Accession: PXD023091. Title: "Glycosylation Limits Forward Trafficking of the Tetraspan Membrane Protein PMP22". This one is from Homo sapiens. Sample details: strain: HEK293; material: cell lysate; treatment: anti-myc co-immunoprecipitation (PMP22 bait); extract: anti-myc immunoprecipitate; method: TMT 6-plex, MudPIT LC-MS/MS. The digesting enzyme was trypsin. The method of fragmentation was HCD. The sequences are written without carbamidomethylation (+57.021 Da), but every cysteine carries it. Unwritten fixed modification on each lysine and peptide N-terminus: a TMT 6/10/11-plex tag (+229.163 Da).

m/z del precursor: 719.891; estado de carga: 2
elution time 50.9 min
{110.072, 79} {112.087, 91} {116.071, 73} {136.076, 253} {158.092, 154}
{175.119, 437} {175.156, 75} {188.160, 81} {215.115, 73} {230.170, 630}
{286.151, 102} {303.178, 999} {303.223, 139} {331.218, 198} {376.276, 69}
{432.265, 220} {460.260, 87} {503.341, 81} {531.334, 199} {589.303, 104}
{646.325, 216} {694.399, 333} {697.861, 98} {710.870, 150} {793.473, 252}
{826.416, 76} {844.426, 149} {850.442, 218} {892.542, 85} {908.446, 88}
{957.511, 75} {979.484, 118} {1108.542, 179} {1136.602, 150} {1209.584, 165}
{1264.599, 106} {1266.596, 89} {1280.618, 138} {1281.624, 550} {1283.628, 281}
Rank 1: TTVYVVEDQR (99%)
Modifications: only the fixed ones | Formula: C60[13C]4H104N15[15N]O21 | Calculated mass: 1437.7666 Da | Explained intensity: 58% | Organism: Homo sapiens | Residues the ladder does not order: E7-D8
Ions assigned: 303.178: y2, 230.170: intact tag, 175.119: y1, 694.399: b4, 136.076: immonium Y, 793.473: b5, 432.265: b2, 531.334: b3, 331.218: b1, 158.092: y1-NH3, 1136.602: b8, 303.223: a1, 286.151: y2-NH3, 112.087: immonium R-NH3, 908.446: y7, 892.542: b6, 503.341: a3